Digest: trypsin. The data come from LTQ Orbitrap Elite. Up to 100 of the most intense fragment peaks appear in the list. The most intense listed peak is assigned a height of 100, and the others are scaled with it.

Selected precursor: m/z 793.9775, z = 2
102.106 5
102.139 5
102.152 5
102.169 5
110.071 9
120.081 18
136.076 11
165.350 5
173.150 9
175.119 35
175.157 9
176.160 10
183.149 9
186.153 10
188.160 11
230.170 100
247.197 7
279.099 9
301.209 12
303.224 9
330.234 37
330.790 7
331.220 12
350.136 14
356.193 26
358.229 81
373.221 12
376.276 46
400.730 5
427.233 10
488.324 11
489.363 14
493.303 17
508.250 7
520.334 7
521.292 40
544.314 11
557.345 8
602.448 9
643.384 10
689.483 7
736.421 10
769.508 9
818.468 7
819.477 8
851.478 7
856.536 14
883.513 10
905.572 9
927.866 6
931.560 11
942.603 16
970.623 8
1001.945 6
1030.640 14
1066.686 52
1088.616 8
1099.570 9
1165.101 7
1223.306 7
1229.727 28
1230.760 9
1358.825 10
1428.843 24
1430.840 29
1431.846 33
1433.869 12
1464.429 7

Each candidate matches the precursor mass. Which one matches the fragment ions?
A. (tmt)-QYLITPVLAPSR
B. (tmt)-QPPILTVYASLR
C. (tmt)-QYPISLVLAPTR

C.

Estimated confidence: confident
What each peak is: Imm-Y at 136.076, y(1)+ at 175.119, intact tag at 230.170, a(1)+ at 330.234, y(3)-NH3+ at 356.193, b(1)+ at 358.229, y(3)+ at 373.221, y(4)-NH3+ at 427.233, a(2)+ at 493.303, b(2)+ at 521.292, y(5)+ at 557.345, y(7)+ at 769.508, b(5)+ at 818.468, y(8)+ at 856.536, b(6)+ at 931.560, b(7)+ at 1030.640, y(10)+ at 1066.686, y(11)+ at 1229.727